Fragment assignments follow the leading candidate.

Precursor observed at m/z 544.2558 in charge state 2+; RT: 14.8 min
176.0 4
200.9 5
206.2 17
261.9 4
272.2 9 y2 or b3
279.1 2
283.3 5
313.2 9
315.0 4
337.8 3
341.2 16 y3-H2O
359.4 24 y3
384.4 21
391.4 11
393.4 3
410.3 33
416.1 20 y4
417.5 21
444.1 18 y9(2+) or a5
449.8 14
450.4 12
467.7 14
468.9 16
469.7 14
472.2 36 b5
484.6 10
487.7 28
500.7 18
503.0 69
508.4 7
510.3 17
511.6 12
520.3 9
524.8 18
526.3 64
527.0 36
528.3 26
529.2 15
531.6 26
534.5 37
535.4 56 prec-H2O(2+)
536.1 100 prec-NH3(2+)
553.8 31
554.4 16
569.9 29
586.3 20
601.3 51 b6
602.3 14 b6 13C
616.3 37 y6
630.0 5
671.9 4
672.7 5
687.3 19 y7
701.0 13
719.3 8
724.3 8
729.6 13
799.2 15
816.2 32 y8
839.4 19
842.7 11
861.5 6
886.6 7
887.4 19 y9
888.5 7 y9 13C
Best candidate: AEAEAEAGSPR - 99%
PTMs: none
Theoretical neutral mass: 1086.4942 Da
Precursor error: +2.6 ppm
Explained intensity: 36%
Bond coverage: 7 of 10
Observed mass: 1086.497 Da
Stretches of unproven order: A1-E2, S9-R11

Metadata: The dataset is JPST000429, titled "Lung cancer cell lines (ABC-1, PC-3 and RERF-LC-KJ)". Origin (species): Homo sapiens. The sample: strain: RERF-LC-KJ; material: cells; health: lung adenocarcinoma. Protease used: trypsin. Instrument and fragmentation method: LTQ Orbitrap, CID. MS2 resolution: low (0.5 m/z tolerance).